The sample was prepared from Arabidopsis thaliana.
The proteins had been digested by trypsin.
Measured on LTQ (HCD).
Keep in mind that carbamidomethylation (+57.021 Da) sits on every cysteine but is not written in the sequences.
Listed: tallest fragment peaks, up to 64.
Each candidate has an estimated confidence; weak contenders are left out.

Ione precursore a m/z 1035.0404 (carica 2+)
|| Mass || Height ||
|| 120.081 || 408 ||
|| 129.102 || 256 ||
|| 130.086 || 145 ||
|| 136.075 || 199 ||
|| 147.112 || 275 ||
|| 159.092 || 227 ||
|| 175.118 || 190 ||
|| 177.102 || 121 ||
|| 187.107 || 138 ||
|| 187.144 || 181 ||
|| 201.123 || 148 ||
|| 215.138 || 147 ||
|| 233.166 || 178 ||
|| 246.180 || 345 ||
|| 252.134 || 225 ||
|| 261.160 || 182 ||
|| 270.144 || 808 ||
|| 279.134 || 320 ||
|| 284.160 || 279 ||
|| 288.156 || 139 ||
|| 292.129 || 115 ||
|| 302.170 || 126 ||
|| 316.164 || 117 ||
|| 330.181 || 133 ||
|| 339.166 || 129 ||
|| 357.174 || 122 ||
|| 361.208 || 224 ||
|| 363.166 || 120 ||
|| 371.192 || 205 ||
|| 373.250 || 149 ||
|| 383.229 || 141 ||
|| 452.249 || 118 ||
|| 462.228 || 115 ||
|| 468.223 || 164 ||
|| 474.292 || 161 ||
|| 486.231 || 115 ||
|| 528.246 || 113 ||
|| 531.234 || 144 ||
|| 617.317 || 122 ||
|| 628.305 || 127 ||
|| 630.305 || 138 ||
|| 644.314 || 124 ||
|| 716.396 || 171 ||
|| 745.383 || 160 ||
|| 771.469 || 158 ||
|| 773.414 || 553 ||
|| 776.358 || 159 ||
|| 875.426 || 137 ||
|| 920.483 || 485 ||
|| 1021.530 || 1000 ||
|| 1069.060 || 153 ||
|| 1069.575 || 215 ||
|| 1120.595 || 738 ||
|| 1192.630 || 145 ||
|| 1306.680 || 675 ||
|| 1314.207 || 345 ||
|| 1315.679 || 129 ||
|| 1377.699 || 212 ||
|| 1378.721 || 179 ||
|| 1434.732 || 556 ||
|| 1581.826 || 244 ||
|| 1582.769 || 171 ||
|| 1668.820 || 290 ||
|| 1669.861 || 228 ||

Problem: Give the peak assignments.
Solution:
* 147.112 = y1
* 246.180 = y2
* 361.208 = y3
* 474.292 = y4
* 716.396 = y6
* 773.414 = y7
* 920.483 = y8
* 1021.530 = y9
* 1120.595 = y10
* 1306.680 = y11
* 1377.699 = y12
* 1434.732 = y13
* 1581.826 = y14
* 1668.820 = y15
* 187.107 = b2
* 288.156 = b3
* 129.102 = y1-H2O
* 130.086 = y1-NH3
* 270.144 = b3-H2O
* 383.229 = b4-H2O
* 745.383 = b8-H2O
* 187.144 = int. TL-CO
* 201.123 = int. LS
* 215.138 = int. TL
* 284.160 = int. STL-H2O
* 292.129 = int. SFG
* 302.170 = int. STL
* 357.174 = int. QLD
* 363.166 = int. SFGA
* 120.081 = F immonium
* 159.092 = W immonium

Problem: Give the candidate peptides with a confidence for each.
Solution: VSTLSFGAWVTFGNQLDVK
Confidence: high
Next best: none

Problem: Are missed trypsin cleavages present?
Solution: None were missed.

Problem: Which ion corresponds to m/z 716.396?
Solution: For m/z 716.396, the assignment is y6: the last 6 residues (NQLDVK), charge 1+.